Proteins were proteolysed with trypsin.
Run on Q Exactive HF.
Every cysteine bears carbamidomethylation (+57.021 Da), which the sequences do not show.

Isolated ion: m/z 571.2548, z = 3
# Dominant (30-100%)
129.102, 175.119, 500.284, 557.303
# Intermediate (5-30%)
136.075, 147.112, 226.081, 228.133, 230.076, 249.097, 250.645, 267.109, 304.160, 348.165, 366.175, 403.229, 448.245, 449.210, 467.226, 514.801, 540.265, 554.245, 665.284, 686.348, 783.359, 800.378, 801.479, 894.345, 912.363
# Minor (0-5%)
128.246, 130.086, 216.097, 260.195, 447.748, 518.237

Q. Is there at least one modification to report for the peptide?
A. No, none.

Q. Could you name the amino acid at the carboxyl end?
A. Arginine (R).

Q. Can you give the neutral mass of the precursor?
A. 1710.743 Da [(m/z − 1.00728) × 3].

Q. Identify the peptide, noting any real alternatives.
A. EHVTSENDNEGPVER, very strong

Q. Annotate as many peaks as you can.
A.
175.12 → y1
230.08 → int(ND)
249.10 → b2-18
250.65 → y4^2
267.11 → b2
304.16 → y2
348.17 → b3-18
366.18 → b3
403.23 → y3
449.21 → b4-18
467.23 → b4
500.28 → y4
557.30 → y5
665.28 → b6-18
686.35 → y6
783.36 → y7-17
800.38 → y7
894.35 → b8-18
912.36 → b8

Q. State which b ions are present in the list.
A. b2, b3, b4 and b8.

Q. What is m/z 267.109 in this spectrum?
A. m/z 267.109 is due to b2, that is, the first 2 residues (EH), charge 1+.

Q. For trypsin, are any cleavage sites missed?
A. Count: 0.

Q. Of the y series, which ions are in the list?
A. y1, y2, y3, y4, y5, y6 and y7.